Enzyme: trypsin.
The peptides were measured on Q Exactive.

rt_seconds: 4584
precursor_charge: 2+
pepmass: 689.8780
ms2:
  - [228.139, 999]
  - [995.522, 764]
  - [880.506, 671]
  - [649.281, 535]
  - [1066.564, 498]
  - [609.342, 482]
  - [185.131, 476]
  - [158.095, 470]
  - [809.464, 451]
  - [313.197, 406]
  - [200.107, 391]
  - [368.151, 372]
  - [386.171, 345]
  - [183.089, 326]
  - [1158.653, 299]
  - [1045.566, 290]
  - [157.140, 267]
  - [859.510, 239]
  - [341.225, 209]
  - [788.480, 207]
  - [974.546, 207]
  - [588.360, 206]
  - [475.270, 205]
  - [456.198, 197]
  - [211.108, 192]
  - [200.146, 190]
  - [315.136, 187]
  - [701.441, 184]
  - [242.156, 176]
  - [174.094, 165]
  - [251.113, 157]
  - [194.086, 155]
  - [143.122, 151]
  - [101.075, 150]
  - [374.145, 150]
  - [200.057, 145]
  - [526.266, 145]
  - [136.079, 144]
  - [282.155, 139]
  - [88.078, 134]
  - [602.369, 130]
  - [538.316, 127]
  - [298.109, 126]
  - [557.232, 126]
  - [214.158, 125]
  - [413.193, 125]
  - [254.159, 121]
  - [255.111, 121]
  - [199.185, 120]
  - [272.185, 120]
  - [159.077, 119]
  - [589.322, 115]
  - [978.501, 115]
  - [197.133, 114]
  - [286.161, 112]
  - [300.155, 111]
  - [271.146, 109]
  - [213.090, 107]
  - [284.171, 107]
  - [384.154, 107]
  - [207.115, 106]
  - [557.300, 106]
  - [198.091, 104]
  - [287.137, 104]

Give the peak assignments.
y4 538.316
y5 +A 609.342
y7 +SL 809.464
y8 +A 880.506
y9 +D 995.522
y10 +A 1066.564
b2 +LA 185.131
b3 +Q 313.197
y1-NH3 158.095
y9-NH3 978.501
y11-NH3 2+ 589.322
a2 157.140
int. AQA 271.146
int. QAD 315.136
int. AQAD 386.171
immonium Q 101.075
immonium Y 136.079

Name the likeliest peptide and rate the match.
LAQADASLASYLR
Estimated confidence: confident, 99%